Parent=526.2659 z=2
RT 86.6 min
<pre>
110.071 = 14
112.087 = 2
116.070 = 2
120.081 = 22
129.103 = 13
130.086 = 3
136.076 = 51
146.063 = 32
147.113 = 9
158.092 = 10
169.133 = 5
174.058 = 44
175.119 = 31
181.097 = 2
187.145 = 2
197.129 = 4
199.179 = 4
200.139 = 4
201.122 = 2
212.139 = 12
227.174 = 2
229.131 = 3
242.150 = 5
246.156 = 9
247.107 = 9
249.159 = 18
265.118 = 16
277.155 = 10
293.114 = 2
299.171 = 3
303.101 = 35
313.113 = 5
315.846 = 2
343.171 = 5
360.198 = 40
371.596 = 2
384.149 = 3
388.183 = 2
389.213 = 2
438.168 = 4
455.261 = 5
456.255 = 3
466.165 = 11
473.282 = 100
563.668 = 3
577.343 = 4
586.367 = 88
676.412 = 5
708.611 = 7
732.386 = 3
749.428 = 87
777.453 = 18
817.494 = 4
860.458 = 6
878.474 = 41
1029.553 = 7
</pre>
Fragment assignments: 112.087 imm(R-NH3), 136.076 imm(Y), 146.063 a1, 158.092 y1-NH3, 174.058 b1, 175.119 y1, 199.179 internal LL-CO, 227.174 internal LL, 229.131 y2-NH3, 246.156 y2, 249.159 internal YL-CO, 265.118 internal EY-CO, 277.155 internal YL, 293.114 internal EY, 299.171 internal LNA, 303.101 b2, 343.171 y3-NH3, 360.198 y3, 438.168 a3, 456.255 y4-NH3, 466.165 b3, 473.282 y4, 586.367 y5, 749.428 y6, 860.458 y7-H2O, 878.474 y7
Peptide: [Acetyl]-MEYLLNAR
Confidence: near certain
Competing matches: none
Chemical formula: C46H74N12O14S; Cleavages seen: 7 of 7; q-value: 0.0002; Protein: UTP--glucose-1-phosphate uridylyltransferase (412069, A0A7M7LSM6); Species: Apis mellifera; Stretches of unproven order: none

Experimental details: The sample originates from Apis mellifera. The digesting enzyme was trypsin. Spectrometer: Q Exactive.